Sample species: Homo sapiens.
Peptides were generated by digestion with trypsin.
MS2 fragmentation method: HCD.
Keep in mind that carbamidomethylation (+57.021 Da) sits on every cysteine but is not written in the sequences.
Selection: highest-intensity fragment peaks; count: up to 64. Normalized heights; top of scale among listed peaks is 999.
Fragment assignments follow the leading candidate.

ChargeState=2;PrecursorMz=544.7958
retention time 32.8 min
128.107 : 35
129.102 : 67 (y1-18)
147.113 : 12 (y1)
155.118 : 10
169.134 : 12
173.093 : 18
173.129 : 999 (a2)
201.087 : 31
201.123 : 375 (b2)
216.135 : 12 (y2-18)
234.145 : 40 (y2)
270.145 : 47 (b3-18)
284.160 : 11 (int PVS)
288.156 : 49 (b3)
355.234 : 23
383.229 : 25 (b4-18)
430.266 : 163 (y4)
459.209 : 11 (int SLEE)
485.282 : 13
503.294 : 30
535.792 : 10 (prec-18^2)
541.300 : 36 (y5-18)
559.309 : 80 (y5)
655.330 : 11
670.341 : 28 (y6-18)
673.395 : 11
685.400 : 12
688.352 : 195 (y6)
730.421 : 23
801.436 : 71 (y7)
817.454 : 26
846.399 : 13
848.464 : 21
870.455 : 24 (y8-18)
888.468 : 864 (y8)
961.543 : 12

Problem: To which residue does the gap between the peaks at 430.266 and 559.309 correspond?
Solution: Measured gap 129.043 versus residue mass 129.043: a match to glutamate (E).

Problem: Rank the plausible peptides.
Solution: TVSLEEPVSK
Match confidence: 0.99